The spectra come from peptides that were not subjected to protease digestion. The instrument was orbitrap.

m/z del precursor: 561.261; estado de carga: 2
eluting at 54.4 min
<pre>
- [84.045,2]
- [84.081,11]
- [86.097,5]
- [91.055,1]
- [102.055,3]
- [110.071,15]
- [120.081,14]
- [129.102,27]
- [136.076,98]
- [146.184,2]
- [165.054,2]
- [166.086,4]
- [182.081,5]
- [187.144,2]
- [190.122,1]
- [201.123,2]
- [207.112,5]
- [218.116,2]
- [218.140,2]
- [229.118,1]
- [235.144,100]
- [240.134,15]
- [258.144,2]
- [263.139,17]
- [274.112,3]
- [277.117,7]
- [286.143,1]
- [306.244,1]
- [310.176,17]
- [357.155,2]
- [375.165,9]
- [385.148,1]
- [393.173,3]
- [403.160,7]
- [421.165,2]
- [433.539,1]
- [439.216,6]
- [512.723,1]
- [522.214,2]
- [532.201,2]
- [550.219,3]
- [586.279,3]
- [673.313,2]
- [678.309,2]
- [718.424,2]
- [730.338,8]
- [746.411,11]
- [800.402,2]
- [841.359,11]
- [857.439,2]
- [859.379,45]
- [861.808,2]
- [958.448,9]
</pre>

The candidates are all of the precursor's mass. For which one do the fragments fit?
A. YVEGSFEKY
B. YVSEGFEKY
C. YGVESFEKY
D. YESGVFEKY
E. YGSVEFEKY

Option: A; peptide: YVEGSFEKY. b and y ion matches: 9 for A, 7 for B, 6 for C, 5 for D and 5 for E.

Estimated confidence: confident, 99%
Peaks accounted for: 84.05 Imm-E-H2O; 84.08 Imm-K-NH3; 102.06 Imm-E; 120.08 Imm-F; 136.08 Imm-Y; 182.08 y1; 201.12 VE-CO internal; 229.12 VE internal; 235.14 a2; 240.13 EK-H2O internal; 258.14 EK internal; 263.14 b2; 277.12 FE internal; 310.18 y2; 357.16 y6-NH3^2; 439.22 y3; 586.28 y4; 673.31 y5; 730.34 y6; 841.36 y7-H2O; 859.38 y7; 958.45 y8